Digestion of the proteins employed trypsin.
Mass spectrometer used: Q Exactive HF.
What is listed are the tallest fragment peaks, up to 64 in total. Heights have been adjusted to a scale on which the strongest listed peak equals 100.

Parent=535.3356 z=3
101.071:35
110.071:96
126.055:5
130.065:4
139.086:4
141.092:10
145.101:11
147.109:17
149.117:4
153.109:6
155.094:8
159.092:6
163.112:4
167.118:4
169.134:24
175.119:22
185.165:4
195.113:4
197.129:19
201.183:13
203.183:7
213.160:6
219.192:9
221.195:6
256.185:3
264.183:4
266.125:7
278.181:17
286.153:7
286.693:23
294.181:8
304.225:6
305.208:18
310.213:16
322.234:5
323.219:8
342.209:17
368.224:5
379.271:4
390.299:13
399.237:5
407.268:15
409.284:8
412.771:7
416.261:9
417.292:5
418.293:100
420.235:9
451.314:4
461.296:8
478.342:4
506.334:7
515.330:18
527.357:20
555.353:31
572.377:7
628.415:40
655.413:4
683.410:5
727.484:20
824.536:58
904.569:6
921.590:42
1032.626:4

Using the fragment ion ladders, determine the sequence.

Precursor: m/z 535.3356; charge: 3+; neutral mass: 1602.985 Da.

With water plus a proton (19.018) as the starting point, the y ladder from the C-terminus reads:
y1 175.119: +156.101 = R
y3 416.261: +241.142 = a gap (could be L/I + Q, in either order)
y4 515.330: +99.069 = V
y5 628.415: +113.085 = L/I
y6 727.484: +99.069 = V
y7 824.536: +97.052 = P
y8 921.590: +97.054 = P
Final y -> MH+: 682.40 = residues left unassigned

Start at 1.007 (a proton) and follow the b series from the N-terminus:
b1 418.293: +417.286 = L/I with the terminal +304.21
b2 555.353: +137.060 = H
b3 683.410: +128.057 = Q

Sequence with mass gaps: (+304.21)-LHQPPVLV<241.142>R. L is written for L/I.

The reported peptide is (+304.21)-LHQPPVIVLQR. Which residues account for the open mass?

241.142: LQ, 241.143 by calculation
Calculated mass 1602.988 Da; observed 1602.985 Da.

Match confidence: firm
Peak identities: y1 = 175.119; y3 = 416.261; y4 = 515.330; y5 = 628.415; y6 = 727.484; y7 = 824.536; y7++ = 412.771; y8 = 921.590; y8++ = 461.296; b1 = 418.293; b2 = 555.353; b2++ = 278.181; b3 = 683.410; b3++ = 342.209; y2-NH3 = 286.153; y3-NH3 = 399.237; y8-NH3 = 904.569; y9-NH3 = 1032.626; a1 = 390.299; a2 = 527.357; a3 = 655.413; int(PP-CO) = 167.118; int(PV-CO) = 169.134; int(VI-CO) = 185.165; int(PP) = 195.113; int(PV) = 197.129; int(VI) = 213.160; int(HQ) = 266.125; int(PPV) = 294.181; int(PVI) = 310.213; int(PPVI) = 407.268; int(PPVIV) = 506.334; immonium Q = 101.071; immonium H = 110.071